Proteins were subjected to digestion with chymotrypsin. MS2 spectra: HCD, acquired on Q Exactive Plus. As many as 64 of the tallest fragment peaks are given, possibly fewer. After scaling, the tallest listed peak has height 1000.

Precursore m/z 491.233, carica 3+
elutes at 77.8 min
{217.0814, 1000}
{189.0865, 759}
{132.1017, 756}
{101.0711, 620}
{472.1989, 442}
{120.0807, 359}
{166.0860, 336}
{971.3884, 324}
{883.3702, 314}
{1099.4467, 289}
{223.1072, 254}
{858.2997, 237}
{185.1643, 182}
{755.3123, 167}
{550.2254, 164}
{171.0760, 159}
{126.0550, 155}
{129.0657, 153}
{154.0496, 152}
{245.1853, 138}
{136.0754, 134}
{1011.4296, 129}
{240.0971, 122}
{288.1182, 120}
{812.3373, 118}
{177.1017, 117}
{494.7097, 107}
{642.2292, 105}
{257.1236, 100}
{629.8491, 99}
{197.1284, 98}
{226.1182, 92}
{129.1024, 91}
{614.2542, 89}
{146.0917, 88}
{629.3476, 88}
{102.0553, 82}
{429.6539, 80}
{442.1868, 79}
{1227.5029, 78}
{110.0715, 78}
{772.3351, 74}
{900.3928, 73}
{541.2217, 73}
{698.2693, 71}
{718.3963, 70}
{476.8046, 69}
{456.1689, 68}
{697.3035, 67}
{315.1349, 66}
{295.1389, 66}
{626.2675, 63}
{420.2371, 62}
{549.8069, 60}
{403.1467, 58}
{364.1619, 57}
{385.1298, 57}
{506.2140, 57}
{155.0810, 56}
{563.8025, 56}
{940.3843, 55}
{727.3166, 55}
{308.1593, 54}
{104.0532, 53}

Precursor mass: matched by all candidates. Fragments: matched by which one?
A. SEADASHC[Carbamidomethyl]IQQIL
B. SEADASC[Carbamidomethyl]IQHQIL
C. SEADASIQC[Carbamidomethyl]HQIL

A.

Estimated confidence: secure
Labelled peaks: 132.1017 -> y1, 245.1853 -> y2, 217.0814 -> b2, 288.1182 -> b3, 403.1467 -> b4, 698.2693 -> b7, 858.2997 -> b8, 429.6539 -> b8++, 971.3884 -> b9, 1099.4467 -> b10, 550.2254 -> b10++, 1227.5029 -> b11, 614.2542 -> b11++, 385.1298 -> b4-H2O, 456.1689 -> b5-H2O, 541.2217 -> b10-H2O++, 189.0865 -> a2, 257.1236 -> int. QQ, 101.0711 -> immonium Q, 102.0553 -> immonium E, 110.0715 -> immonium H